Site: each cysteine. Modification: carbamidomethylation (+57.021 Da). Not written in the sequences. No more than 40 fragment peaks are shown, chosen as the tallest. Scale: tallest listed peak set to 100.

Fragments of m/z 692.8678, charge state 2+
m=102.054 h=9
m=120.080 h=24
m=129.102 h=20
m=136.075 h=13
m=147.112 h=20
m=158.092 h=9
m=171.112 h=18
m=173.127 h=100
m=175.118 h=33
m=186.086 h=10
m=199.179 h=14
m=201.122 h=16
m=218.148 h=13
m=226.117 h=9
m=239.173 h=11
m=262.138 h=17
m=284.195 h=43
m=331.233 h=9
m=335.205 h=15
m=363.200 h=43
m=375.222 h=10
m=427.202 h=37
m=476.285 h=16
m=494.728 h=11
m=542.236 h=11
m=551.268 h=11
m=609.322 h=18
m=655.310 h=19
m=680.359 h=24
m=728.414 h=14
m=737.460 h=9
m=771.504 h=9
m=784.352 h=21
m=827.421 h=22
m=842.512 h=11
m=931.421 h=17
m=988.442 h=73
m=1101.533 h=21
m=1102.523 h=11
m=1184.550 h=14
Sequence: LGLLGFEIDHDR, near certain
Modifications: none
Calculated mass: 1383.7147 Da
Mass error: +4.6 ppm
Labelled peaks: y1 at 175.118; y3 at 427.202; y5 at 655.310; y6 at 784.352; y7 at 931.421; y8 at 988.442; y8++ at 494.728; y9 at 1101.533; y9++ at 551.268; b2 at 171.112; b3 at 284.195; y1-NH3 at 158.092; imm(E) at 102.054; imm(F) at 120.080

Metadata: Digested with trypsin. Note that the instrument was Q Exactive HF-X.